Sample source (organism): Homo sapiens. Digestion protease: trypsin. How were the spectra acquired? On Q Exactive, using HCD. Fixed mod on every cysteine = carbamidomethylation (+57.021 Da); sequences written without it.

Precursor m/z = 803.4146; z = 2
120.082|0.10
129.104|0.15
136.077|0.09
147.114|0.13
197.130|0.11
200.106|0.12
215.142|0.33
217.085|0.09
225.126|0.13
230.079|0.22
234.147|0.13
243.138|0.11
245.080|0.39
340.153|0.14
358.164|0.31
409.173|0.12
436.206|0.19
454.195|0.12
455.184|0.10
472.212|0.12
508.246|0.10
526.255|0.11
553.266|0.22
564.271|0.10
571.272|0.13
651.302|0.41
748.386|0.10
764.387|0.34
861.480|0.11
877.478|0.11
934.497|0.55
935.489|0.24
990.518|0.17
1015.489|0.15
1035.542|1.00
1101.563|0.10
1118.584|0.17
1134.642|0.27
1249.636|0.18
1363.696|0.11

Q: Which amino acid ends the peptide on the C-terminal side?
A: Lysine (K).

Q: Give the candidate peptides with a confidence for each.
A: ELDNVTGLLSQSDSK
Est. probability: 0.99
Runners-up: none

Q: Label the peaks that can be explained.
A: 129.104 is y1-H2O, 147.114 is y1, 215.142 is a2, 225.126 is b2-H2O, 230.079 is internal DN, 234.147 is y2, 243.138 is b2, 340.153 is b3-H2O, 358.164 is b3, 436.206 is y4, 454.195 is b4-H2O, 455.184 is b4-NH3, 472.212 is b4, 553.266 is b5-H2O, 564.271 is y5, 571.272 is b5, 651.302 is y6, 764.387 is y7, 877.478 is y8, 934.497 is y9, 1035.542 is y10, 1363.696 is y13